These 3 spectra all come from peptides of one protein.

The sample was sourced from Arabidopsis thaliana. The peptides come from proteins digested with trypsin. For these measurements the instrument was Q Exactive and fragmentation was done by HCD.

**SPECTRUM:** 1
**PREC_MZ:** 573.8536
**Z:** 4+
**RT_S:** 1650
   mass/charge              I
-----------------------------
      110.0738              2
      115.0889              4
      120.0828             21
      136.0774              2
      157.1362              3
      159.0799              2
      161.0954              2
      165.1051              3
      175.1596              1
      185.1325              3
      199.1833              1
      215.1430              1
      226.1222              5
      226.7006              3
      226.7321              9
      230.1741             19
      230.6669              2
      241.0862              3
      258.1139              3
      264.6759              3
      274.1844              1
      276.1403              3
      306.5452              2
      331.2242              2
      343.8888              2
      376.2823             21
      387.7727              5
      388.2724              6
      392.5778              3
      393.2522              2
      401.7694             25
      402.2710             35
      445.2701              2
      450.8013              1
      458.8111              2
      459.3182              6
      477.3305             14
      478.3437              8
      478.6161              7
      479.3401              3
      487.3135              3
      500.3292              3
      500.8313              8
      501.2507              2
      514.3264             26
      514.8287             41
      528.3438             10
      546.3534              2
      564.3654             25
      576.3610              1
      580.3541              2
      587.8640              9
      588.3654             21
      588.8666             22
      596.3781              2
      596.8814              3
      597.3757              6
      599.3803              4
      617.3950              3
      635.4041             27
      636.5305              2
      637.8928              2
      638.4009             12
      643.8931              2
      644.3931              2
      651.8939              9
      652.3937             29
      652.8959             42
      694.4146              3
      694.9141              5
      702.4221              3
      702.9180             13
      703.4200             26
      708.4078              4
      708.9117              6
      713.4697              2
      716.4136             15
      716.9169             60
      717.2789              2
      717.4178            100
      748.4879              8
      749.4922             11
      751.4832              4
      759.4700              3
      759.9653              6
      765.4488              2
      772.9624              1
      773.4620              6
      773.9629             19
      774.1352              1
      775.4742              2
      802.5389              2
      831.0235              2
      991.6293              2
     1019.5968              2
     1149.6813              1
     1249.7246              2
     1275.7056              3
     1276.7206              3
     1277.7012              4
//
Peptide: [+229.1629]-TNK[+229.1629]PQFQEIIASTK[+229.1629] 99%
Explained peaks:
120.0828 → immonium F
230.1741 → tag ion
331.2242 → b1
376.2823 → y1
393.2522 → b3-NH3++
401.7694 → b3++
445.2701 → b2
459.3182 → y2-H2O
477.3305 → y2
501.2507 → int PQFQ
514.3264 → b5++
546.3534 → y3-H2O
564.3654 → y3
587.8640 → b6++
617.3950 → y4-H2O
635.4041 → y4
651.8939 → b7++
716.4136 → b8++
748.4879 → y5
772.9624 → b9++
802.5389 → b3

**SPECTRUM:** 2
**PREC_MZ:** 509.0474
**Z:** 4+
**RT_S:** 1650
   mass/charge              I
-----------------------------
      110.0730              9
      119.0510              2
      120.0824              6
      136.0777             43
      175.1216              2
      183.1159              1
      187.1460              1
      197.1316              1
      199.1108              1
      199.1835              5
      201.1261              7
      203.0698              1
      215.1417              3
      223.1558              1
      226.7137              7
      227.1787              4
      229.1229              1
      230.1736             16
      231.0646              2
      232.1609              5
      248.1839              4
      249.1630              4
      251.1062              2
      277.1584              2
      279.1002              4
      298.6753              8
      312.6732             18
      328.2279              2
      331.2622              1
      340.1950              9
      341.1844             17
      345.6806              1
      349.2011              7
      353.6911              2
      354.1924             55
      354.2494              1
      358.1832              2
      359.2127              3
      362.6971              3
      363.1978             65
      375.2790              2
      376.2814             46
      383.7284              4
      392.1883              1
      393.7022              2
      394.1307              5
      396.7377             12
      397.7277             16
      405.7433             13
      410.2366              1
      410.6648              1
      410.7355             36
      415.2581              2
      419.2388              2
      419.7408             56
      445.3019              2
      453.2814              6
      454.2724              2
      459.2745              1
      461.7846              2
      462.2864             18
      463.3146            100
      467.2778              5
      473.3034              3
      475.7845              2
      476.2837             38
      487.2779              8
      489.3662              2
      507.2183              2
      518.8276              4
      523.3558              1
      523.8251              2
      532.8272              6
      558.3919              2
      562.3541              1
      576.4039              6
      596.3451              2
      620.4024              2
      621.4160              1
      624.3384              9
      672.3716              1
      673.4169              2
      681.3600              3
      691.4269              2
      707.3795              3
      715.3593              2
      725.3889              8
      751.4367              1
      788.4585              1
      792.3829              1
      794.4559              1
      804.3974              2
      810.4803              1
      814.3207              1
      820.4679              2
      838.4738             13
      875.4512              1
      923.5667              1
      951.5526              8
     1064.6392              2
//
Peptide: [+229.1629]-EQHTLIIYDDLSK[+229.1629] 99%
Explained peaks:
110.0730 → immonium H
136.0777 → immonium Y
183.1159 → int LS-H2O
187.1460 → int TL-CO
197.1316 → int TL-H2O
199.1835 → int LI-CO
201.1261 → int LS
203.0698 → int DD-CO
215.1417 → int TL
223.1558 → y2-H2O++
227.1787 → int LI
229.1229 → int DL
230.1736 → tag ion
231.0646 → int DD
232.1609 → y2++
249.1630 → int IY-CO
251.1062 → int YD-CO
277.1584 → int IY
279.1002 → int YD
312.6732 → b3++
328.2279 → int TLI
354.1924 → b4-H2O++
363.1978 → b4++
376.2814 → y1
392.1883 → int IYD
394.1307 → int YDD
410.7355 → b5-H2O++
419.7408 → b5++
445.3019 → y2-H2O
463.3146 → y2
467.2778 → b6-H2O++
476.2837 → b6++
487.2779 → b2
507.2183 → int IYDD
523.8251 → b7-H2O++
532.8272 → b7++
558.3919 → y3-H2O
576.4039 → y3
596.3451 → a3
624.3384 → b3
673.4169 → y4-H2O
691.4269 → y4
707.3795 → b4-H2O
725.3889 → b4
810.4803 → a5
820.4679 → b5-H2O
838.4738 → b5
923.5667 → a6
951.5526 → b6
1064.6392 → b7

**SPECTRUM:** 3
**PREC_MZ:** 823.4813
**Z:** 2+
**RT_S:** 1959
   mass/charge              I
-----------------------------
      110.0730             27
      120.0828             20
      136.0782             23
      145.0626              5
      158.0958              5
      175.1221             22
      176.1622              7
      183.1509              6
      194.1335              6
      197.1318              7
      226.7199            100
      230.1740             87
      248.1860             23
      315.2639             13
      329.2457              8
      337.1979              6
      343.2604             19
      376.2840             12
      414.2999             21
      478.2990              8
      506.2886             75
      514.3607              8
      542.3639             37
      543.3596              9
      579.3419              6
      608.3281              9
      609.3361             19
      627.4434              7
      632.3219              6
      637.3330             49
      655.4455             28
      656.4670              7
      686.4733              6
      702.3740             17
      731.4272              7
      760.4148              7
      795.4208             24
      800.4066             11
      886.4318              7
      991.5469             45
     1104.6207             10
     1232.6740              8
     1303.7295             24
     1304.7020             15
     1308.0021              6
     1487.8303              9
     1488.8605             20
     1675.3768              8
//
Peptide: [+229.1629]-IAQIPVSEAYLGR 99%
Explained peaks:
136.0782 → immonium Y
158.0958 → y1-NH3
175.1221 → y1
230.1740 → tag ion
315.2639 → a1
343.2604 → b1
414.2999 → b2
514.3607 → a3
542.3639 → b3
543.3596 → b3 M+1
579.3419 → y5
608.3281 → y11-NH3++
627.4434 → a4
655.4455 → b4
795.4208 → y7
991.5469 → y9
1104.6207 → y10
1232.6740 → y11
1303.7295 → y12

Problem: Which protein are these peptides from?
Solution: ATP synthase subunit alpha, chloroplastic (atpA, P56757).

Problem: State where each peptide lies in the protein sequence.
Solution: IAQIPVSEAYLGR (95-107), EQHTLIIYDDLSK (254-266), TNKPQFQEIIASTK (467-480).

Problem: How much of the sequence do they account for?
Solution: The coverage comes to 40 of 507 residues, or 8%.